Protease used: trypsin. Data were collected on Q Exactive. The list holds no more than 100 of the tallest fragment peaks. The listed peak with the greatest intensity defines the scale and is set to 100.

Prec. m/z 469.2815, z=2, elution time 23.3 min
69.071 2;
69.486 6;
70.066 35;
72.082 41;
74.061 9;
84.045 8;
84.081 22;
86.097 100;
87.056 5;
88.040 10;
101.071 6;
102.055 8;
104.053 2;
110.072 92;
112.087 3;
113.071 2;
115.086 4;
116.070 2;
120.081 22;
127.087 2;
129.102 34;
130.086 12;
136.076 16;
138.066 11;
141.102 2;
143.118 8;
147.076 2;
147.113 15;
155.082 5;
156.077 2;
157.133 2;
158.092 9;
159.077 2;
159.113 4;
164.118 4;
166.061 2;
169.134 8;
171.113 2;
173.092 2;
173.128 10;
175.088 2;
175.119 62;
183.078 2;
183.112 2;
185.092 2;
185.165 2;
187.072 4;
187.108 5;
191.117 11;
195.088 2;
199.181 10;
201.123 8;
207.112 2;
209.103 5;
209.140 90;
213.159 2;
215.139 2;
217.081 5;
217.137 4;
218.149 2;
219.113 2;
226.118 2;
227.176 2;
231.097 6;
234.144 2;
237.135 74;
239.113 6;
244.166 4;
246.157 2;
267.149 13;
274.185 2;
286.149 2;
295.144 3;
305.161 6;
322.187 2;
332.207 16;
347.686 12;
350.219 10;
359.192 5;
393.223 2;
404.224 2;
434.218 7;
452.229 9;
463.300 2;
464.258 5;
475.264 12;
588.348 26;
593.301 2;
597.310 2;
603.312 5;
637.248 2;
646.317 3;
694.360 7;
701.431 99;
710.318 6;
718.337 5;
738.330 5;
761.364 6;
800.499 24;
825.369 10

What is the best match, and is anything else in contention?
HVIIATGAR 0.99

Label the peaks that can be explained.
| m/z | ion |
|---|---|
| 72.08 | Imm-V |
| 74.06 | Imm-T |
| 86.10 | Imm-L/I |
| 110.07 | Imm-H |
| 112.09 | Imm-R-NH3 |
| 155.08 | internal AT-H2O |
| 158.09 | y1-NH3+ |
| 159.08 | internal TG |
| 173.09 | internal AT |
| 175.12 | y1+ |
| 185.17 | internal VI-CO |
| 199.18 | internal II-CO |
| 209.14 | a2+ |
| 213.16 | internal VI |
| 227.18 | internal II |
| 237.14 | b2+ |
| 246.16 | y2+ |
| 286.15 | y3-NH3+ |
| 332.21 | b3-H2O+ |
| 350.22 | b3+ |
| 404.22 | y4+ |
| 463.30 | b4+ |
| 475.26 | y5+ |
| 588.35 | y6+ |
| 701.43 | y7+ |
| 800.50 | y8+ |

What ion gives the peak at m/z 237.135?
m/z 237.135 is b2+: the first 2 residues (HV), charge 1+.